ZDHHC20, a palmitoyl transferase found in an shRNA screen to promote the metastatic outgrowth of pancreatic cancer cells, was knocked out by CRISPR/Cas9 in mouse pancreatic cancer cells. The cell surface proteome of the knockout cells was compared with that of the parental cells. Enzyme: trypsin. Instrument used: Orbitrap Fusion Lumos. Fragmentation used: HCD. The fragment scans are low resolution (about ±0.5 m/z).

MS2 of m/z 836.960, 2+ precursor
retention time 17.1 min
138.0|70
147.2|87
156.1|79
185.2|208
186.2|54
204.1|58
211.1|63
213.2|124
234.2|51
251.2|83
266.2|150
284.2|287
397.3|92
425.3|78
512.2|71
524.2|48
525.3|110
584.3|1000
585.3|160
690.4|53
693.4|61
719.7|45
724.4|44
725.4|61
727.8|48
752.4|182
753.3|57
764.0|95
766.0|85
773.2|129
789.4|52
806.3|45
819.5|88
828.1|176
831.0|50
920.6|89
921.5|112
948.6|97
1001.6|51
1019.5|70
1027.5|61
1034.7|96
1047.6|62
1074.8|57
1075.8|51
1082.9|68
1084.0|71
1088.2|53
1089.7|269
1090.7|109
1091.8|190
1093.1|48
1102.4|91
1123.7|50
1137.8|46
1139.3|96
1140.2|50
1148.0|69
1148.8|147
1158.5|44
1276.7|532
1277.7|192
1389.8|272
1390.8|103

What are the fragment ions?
[(584.3, "b_6"), (1276.7, "b_13"), (284.2, "y_2"), (1389.8, "b_14"), (1089.7, "y_10"), (1277.7, "b_13 isotope"), (752.4, "b_8"), (828.1, "parent-H2O++"), (585.3, "b_6 isotope"), (266.2, "y_2-H2O"), (921.5, "y_8"), (1090.7, "y_10 isotope"), (1390.8, "b_14 isotope"), (948.6, "b_10"), (764.0, "b_15++"), (397.3, "y_3"), (147.2, "y_1"), (512.2, "y_4"), (211.1, "b_2-NH3"), (1047.6, "b_11"), (725.4, "y_6"), (753.3, "b_8 isotope"), (724.4, "a_8")]

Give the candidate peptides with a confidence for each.
ARLAGDPAPVVNDIHK
Match probability: 99%

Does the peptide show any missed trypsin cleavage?
No cut occurred after R2, so the count is 1.